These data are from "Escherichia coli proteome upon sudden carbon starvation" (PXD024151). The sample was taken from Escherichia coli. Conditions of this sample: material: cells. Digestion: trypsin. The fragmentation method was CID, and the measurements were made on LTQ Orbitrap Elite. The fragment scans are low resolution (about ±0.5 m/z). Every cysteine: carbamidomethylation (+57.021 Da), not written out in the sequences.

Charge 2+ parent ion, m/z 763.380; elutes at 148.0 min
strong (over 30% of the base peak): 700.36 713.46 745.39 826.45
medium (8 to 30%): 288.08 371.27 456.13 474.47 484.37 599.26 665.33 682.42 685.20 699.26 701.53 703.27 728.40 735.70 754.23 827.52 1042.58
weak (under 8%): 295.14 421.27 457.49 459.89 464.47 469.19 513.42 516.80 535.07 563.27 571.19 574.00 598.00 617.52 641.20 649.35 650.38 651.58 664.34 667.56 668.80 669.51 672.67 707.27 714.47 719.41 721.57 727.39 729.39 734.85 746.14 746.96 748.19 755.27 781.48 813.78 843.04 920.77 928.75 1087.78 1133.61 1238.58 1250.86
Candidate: (-17.03)-QAMGLNDLPEWLR
How sure: near certain
Modified residues: cyclisation to pyroglutamate on the N-terminus
Monoisotopic mass: 1524.7395 Da
From protein: 2-octaprenylphenol hydroxylase (ubiI, P25535)
Taxon: Escherichia coli
Residues whose order the peaks leave open: Q1-G4, N6-D7, P9-E10, L12-R13
Ions assigned: 288.08 [y_2]; 371.27 [b_4]; 474.47 [y_3]; 484.37 [b_5]; 682.42 [y_5-H2O]; 700.36 [y_5]; 701.53 [y_5+i]; 713.46 [b_7]; 714.47 [b_7+i]; 754.23 [prec-H2O(2+)]; 826.45 [b_8]; 827.52 [b_8+i]; 1042.58 [y_8]; 1238.58 [b_11]